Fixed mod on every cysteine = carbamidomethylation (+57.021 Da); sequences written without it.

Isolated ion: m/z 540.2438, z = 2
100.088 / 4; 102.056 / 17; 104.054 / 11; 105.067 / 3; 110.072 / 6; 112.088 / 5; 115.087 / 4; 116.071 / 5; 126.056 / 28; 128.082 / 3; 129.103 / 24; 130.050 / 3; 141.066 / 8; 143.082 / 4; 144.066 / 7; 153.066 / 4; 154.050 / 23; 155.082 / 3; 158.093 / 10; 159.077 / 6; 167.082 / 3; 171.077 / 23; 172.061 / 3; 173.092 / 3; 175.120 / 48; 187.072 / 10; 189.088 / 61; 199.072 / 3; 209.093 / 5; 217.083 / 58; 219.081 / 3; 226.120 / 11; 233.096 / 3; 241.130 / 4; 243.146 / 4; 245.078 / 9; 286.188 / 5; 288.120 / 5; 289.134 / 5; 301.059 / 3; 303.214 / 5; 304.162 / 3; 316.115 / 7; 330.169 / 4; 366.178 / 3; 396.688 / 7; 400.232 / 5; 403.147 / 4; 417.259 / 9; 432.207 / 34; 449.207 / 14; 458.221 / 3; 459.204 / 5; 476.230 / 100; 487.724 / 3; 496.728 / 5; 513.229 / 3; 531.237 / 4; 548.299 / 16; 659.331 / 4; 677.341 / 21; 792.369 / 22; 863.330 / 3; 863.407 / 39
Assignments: 175.120 y1 | 303.214 y2 | 417.259 y3 | 548.299 y4 | 677.341 y5 | 792.369 y6 | 396.688 y6++ | 863.407 y7 | 432.207 y7++ | 496.728 y8++ | 217.083 b2 | 288.120 b3 | 403.147 b4 | 158.093 y1-NH3 | 286.188 y2-NH3 | 400.232 y3-NH3 | 659.331 y5-H2O | 330.169 y5-H2O++ | 487.724 y8-H2O++ | 199.072 b2-H2O | 189.088 a2 | 531.237 precursor-H2O++ | 159.077 AD-CO internal | 187.072 AD internal | 243.146 NK internal | 245.078 DE internal | 316.115 EAD internal | 102.056 imm. E | 104.054 imm. M | 112.088 imm. R-NH3
Sequences that fit:
1. SEADEMNKR (confident)
Modified residues: none
Error: +1.6 ppm
Matched intensity: 57%
Order not shown by the fragments: none

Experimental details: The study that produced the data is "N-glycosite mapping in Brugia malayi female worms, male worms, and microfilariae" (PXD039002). Organism(s): Brugia malayi. Recorded for this sample: material: whole worms; time: adult male; treatment: PNGase F deglycosylation in 18O water; extract: total tryptic peptides (no enrichment). Protein digestion was performed with trypsin. Instrument used: Q Exactive.